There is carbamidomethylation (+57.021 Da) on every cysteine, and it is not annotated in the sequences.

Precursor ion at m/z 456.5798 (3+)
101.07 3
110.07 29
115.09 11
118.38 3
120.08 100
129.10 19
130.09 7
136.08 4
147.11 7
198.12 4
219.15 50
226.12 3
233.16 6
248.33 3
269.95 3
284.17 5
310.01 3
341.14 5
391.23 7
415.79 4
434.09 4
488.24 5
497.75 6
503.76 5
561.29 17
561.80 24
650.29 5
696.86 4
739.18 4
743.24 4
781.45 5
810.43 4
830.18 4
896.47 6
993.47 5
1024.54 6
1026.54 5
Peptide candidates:
1) FVPQDMRPLHK | 99%
Monoisotopic mass: 1366.7180 Da; Mass error: -0.3 ppm; Intensity explained: 72%; Cleavages seen: 6 of 10; Source protein: Dedicator of cytokinesis protein 4 (DOCK4, Q8N1I0); Protein's organism: Homo sapiens; Neutral mass: 1366.718 Da; Stretches of unproven order: F1-V2, M6-L9
Explained peaks:
101.07 3 Imm-Q
110.07 29 Imm-H
115.09 11 ?
118.38 3 ?
120.08 100 Imm-F
129.10 19 y1-H2O
130.09 7 y1-NH3
136.08 4 ?
147.11 7 y1
198.12 4 internal PQ-CO
219.15 50 a2
226.12 3 internal PQ
233.16 6 ?
248.33 3 ?
269.95 3 ?
284.17 5 y2
310.01 3 ?
341.14 5 internal PQD
391.23 7 y6²⁺
415.79 4 ?
434.09 4 ?
488.24 5 ?
497.75 6 ?
503.76 5 y8-H2O²⁺
561.29 17 y9²⁺
561.80 24 ?
650.29 5 ?
696.86 4 ?
739.18 4 ?
743.24 4 ?
781.45 5 y6
810.43 4 ?
830.18 4 ?
896.47 6 y7
993.47 5 ?
1024.54 6 y8
1026.54 5 ?

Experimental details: Sample: Homo sapiens. Sample details: material: cells; extract: EGFR immunoprecipitate; method: AP-MS, Q Exactive. Proteolysis: trypsin. Fragmentation was done with HCD.